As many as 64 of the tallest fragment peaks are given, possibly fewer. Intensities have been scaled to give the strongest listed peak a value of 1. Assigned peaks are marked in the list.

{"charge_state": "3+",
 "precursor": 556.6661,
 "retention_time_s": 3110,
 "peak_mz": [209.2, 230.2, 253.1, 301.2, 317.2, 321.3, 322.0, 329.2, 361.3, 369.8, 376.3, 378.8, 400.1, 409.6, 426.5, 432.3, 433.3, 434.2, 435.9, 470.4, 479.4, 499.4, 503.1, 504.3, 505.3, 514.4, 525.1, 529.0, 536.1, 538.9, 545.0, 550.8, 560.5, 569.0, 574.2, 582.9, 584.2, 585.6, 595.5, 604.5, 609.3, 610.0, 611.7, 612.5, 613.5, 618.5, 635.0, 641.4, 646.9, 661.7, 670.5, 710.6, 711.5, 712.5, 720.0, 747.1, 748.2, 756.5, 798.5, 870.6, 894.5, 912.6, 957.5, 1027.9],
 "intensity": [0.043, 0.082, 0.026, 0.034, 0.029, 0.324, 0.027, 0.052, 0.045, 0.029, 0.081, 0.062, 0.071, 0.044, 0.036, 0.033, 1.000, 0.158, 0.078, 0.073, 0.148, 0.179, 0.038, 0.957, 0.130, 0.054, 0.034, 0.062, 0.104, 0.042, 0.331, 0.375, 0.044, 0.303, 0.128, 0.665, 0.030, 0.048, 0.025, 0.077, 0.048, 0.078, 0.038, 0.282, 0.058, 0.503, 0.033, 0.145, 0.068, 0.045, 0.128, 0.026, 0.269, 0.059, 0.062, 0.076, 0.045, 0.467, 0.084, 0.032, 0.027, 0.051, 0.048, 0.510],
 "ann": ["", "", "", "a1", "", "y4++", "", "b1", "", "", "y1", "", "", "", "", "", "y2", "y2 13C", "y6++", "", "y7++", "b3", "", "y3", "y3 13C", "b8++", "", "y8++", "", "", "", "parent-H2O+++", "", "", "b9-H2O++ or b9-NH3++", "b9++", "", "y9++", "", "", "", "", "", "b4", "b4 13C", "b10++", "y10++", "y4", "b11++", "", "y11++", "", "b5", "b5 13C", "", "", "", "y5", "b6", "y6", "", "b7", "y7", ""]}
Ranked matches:
#1 [TMT6plex]-VAVIVSNDHAGK[TMT6plex] - 99%
Mods: a TMT 6/10/11-plex tag on the N-terminus and a TMT 6/10/11-plex tag on K12
Calculated mass: 1666.9772 Da
Precursor mass error: -0.4 ppm
Share of listed intensity explained: 72%
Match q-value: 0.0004
Protein: IgGFc-binding protein (FCGBP, Q9Y6R7)
Protein positions: 5356-5367

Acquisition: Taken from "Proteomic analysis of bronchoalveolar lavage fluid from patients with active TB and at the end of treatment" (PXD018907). Sample organism: Homo sapiens. Recorded for this sample: material: bronchoalveolar lavage fluid supernatant; mixed groups: active TB pretreatment and end of treatment in one TMT set; extract: albumin and IgG depleted, C18 StageTip fractionated peptides; fraction: fraction 6. enzyme=trypsin. Setup: Orbitrap Fusion Lumos, CID. Fragment m/z values are accurate only to about 0.5.